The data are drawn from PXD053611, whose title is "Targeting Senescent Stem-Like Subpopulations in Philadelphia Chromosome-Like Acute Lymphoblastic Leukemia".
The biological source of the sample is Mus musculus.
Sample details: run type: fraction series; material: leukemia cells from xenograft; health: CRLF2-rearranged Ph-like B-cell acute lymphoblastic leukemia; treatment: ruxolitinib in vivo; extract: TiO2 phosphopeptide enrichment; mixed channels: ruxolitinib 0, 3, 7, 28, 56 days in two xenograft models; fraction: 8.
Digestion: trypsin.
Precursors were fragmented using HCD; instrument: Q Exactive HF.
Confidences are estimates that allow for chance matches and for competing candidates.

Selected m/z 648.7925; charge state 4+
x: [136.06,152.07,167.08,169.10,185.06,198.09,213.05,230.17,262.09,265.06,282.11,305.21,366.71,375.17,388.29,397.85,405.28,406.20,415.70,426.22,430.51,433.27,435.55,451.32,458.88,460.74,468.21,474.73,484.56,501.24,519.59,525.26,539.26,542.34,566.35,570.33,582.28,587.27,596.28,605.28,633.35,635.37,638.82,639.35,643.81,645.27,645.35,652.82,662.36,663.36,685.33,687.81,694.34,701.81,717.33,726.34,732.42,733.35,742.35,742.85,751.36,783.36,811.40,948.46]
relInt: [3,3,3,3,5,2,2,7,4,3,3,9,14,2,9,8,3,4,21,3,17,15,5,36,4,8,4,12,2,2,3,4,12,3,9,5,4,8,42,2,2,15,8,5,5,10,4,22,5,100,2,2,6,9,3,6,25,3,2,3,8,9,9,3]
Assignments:
- 451.32: y1 +K(tmtpro)
- 566.35: y2 +D
- 733.35: y3 +S(ph)
- 415.70: y4++ +P
- 433.27: b1 +(tmtpro)-Q
- 570.33: b2 +H
- 645.27: b8++
- 430.51: b8+++
- 701.81: b9++ +L
- 468.21: b9+++
- 635.37: y3-H3PO4
- 732.42: y4-H3PO4
- 366.71: y4-H3PO4++
- 639.35: b3-H3PO4
- 811.40: b5-H3PO4
- 406.20: b5-H3PO4++
- 948.46: b6-H3PO4
- 474.73: b6-H3PO4++
- 539.26: b7-H3PO4++
- 596.28: b8-H3PO4++
- 652.82: b9-H3PO4++
- 726.34: b10-H3PO4++
- 783.36: b11-H3PO4++
- 405.28: a1
- 542.34: a2
- 262.09: internal M(ox)N
- 265.06: internal PS(ph)
- 375.17: internal NLM(ox)
- 305.21: whole tag
First choice: (tmtpro)-QHS(ph)GDHENLM(ox)NVPS(ph)DK(tmtpro), 0.99
Modified residues: a TMTpro tag on the N-terminus, phosphorylation on S3, oxidation on M10, phosphorylation on S14 and a TMTpro tag on K16
Elemental formula: C89[13C]14H166N26[15N]4O41P2S
Mass error: +1.4 ppm
Species: Mus musculus
Residues whose order the peaks leave open: S3-N8, M10-V12